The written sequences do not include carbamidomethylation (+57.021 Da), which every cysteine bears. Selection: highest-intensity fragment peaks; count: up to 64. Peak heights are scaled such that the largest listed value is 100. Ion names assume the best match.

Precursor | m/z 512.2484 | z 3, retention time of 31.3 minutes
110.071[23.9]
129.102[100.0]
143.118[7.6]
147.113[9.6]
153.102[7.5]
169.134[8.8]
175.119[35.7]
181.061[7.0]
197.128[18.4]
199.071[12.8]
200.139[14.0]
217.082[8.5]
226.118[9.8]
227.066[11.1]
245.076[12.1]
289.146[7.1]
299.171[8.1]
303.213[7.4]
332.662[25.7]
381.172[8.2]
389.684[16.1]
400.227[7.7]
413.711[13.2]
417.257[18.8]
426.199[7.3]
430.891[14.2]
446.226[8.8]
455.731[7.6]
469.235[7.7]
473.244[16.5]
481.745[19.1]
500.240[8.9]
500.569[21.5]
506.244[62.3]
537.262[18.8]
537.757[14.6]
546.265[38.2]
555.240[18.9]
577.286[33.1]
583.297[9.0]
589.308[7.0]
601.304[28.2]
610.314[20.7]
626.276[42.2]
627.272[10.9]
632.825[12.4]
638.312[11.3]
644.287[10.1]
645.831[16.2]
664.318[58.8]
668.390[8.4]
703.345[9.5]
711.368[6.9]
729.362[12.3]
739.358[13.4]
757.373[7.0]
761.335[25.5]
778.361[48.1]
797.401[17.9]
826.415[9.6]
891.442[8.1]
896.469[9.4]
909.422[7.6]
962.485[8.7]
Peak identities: y1 (175.119) | y2 (303.213) | y3 (417.257) | y4 (577.286) | y4 2+ (289.146) | y5 (664.318) | y5 2+ (332.662) | y6 (778.361) | y6 2+ (389.684) | y7 (891.442) | y7 2+ (446.226) | y8 (962.485) | y8 2+ (481.745) | y9 2+ (546.265) | y10 2+ (610.314) | y11 2+ (645.831) | y11 3+ (430.891) | y12 2+ (703.345) | y12 3+ (469.235) | b2 (245.076) | b6 (644.287) | b7 (757.373) | y3-NH3 (400.227) | y6-NH3 (761.335) | y6-NH3 2+ (381.172) | y9-H2O 2+ (537.262) | y9-NH3 2+ (537.757) | y10-H2O 2+ (601.304) | b2-H2O (227.066) | b4-H2O (426.199) | b5-H2O (555.240) | b6-H2O (626.276) | b7-H2O (739.358) | a2 (217.082) | p-H2O 3+ (506.244) | internal-AK (200.139) | internal-ALN (299.171)
Leading candidate: EDAKEALNSCNKR (prob. 0.99)
Modifications: only the fixed ones | Molecular formula: C60H103N21O24S | Theoretical neutral mass: 1533.7206 Da | Mass error: +1.8 ppm | Explained intensity: 65% | Observed mass: 1533.723 Da | Stretches of unproven order: none

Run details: The biological source of the sample is Homo sapiens. Recorded for this sample: material: lung tissue; clinical group: lung adenocarcinoma tumor; method: nanoLC-MS/MS, Q Exactive Plus, data-dependent, label-free. Peptide fragmentation: HCD.